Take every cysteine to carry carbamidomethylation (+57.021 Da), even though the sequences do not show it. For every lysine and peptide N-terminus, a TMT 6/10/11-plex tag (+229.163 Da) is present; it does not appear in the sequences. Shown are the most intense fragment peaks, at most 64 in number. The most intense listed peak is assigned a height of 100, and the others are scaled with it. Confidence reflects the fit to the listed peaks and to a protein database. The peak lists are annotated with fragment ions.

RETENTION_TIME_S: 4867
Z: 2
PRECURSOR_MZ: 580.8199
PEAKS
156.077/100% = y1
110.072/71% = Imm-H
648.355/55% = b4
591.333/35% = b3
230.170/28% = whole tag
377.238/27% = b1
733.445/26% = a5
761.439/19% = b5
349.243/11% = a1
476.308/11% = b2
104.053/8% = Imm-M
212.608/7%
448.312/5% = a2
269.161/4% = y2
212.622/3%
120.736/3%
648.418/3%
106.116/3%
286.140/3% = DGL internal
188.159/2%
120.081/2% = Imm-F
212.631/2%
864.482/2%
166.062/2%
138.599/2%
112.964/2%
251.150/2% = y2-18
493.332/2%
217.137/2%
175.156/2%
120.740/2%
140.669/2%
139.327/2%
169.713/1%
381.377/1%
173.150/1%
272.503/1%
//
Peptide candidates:
1) FVDGLMIH | secure, 99%
Precursor error: -0.9 ppm; Intensity explained: 90%; Species: Homo sapiens; Precursor neutral mass: 1159.625 Da

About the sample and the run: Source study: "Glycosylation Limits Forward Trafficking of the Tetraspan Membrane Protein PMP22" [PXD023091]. The material is from Homo sapiens. Conditions of this sample: strain: HEK293; material: cell lysate; treatment: anti-myc co-immunoprecipitation (PMP22 bait); extract: anti-myc immunoprecipitate; method: TMT 6-plex, MudPIT LC-MS/MS. Protease for the digest: trypsin. Dissociation method: HCD.